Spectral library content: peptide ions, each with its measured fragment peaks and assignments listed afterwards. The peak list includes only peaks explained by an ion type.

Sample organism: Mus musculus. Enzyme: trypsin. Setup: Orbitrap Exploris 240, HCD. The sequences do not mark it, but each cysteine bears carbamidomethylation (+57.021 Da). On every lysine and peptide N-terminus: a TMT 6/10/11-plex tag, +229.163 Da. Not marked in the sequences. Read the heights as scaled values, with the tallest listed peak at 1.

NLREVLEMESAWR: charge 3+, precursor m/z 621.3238
158.09=0.195 (y1-NH3)
159.09=1.000 (immonium W)
175.12=0.750 (y1)
230.17=0.230 (whole tag)
307.20=0.130 (b3++)
344.17=0.230 (y2-NH3)
344.21=0.181 (b1)
371.72=0.177 (b4++)
457.29=0.184 (b2)
519.26=0.423 (y4)
542.31=0.531 (b7++)
596.36=0.298 (b3-NH3)
607.83=0.203 (b8++)
648.30=0.382 (y5)
672.35=0.653 (b9++)
706.86=0.407 (b10-H2O++)
715.87=0.485 (b10++)
725.40=0.630 (b4-NH3)
751.38=0.181 (b11++)
779.34=0.531 (y6)
824.47=0.356 (b5-NH3)
890.36=0.153 (y7-H2O)
908.38=0.448 (y7)
1021.46=0.348 (y8)
1083.61=0.120 (b7)
1120.52=0.162 (y9)
1249.57=0.169 (y10)
Certainty: confident, 99%

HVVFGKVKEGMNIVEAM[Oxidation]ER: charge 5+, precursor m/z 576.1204
110.07=0.240 (immonium H)
120.08=0.139 (immonium F)
175.12=0.178 (y1)
230.17=0.346 (whole tag)
367.22=0.341 (b1)
458.23=0.141 (y4-CH4SO)
466.29=0.253 (b2)
522.22=0.141 (y4)
565.36=0.116 (b3)
571.36=0.113 (b9+++)
587.27=0.531 (y5-CH4SO)
590.36=0.212 (b10+++)
634.04=0.279 (b11+++)
651.27=0.455 (y5)
672.06=1.000 (b12+++)
686.33=0.214 (y6-CH4SO)
750.33=0.152 (y6)
Certainty: confident, 99%